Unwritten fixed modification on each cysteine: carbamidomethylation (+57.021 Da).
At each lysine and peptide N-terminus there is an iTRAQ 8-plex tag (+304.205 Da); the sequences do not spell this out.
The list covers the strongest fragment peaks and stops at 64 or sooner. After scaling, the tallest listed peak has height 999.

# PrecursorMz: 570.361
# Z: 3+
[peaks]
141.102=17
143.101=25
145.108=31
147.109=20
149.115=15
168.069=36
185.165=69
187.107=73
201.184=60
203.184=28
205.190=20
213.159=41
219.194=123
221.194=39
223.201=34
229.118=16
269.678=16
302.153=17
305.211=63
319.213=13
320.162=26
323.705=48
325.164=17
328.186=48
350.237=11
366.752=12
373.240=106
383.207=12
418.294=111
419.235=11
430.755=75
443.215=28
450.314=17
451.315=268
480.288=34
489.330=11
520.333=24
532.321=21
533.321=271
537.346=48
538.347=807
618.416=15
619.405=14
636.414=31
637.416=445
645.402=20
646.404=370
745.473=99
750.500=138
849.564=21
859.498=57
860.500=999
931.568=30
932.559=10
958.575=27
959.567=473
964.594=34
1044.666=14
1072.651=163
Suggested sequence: LDLVDVLVSK
Confidence: 99%
Modified residues: only the fixed ones; Chemical formula: C64[13C]14H137N17[15N]2O22; Monoisotopic mass: 1708.0596 Da; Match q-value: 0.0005; Residues the ladder does not order: none
Annotated peaks:
m/z 185.165: internal-LV-CO
m/z 187.107: internal-VS
m/z 213.159: internal-LV
m/z 229.118: internal-DL
m/z 269.678: y2(2+)
m/z 305.211: intact tag
m/z 319.213: y3(2+)
m/z 328.186: internal-DLV
m/z 366.752: y4-H2O(2+)
m/z 418.294: b1
m/z 443.215: internal-DLVD
m/z 451.315: y1
m/z 520.333: y2-H2O
m/z 533.321: b2
m/z 538.347: y2
m/z 618.416: a3
m/z 619.405: y3-H2O
m/z 637.416: y3
m/z 646.404: b3
m/z 745.473: b4
m/z 750.500: y4
m/z 849.564: y5
m/z 860.500: b5
m/z 931.568: a6
m/z 959.567: b6
m/z 964.594: y6
m/z 1072.651: b7

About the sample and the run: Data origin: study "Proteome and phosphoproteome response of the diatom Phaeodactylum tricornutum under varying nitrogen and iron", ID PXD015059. Sampled organism(s): Phaeodactylum tricornutum. Experimental condition: material: cells. Enzyme used for proteolysis: trypsin. The spectra were recorded on LTQ Orbitrap Velos.